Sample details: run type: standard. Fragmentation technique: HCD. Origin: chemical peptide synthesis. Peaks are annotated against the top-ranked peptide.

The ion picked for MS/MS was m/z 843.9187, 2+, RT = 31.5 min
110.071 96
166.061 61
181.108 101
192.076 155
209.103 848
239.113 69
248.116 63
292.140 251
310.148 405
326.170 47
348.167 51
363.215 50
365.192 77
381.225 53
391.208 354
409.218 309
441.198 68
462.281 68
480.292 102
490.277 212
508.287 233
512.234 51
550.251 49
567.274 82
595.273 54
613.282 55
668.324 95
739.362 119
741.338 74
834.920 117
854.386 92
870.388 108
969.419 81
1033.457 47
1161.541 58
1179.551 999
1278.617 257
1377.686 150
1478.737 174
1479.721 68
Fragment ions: 567.274 is y4+ | 668.324 is y5+ | 739.362 is y6+ | 854.386 is y7+ | 969.419 is y8+ | 1179.551 is y10+ | 1278.617 is y11+ | 1478.737 is y13+ | 209.103 is b2+ | 310.148 is b3+ | 409.218 is b4+ | 508.287 is b5+ | 550.251 is y4-NH3+ | 1161.541 is y10-H2O+ | 292.140 is b3-H2O+ | 391.208 is b4-H2O+ | 490.277 is b5-H2O+ | 181.108 is a2+ | 381.225 is a4+ | 480.292 is a5+ | 834.920 is prec-H2O++ | 239.113 is int(HT) | 326.170 is int(PLD) | 441.198 is int(PLDD) | 512.234 is int(PLDDA) | 613.282 is int(PLDDAT) | 110.071 is Imm-H
Peptide candidates:
  AHTVVPLDDATQEYK	very high
Modified residues: none; Calculated monoisotopic mass: 1685.8261 Da; Precursor mass error: -1.9 ppm; Explained intensity: 84%; Bonds covered: 9 of 14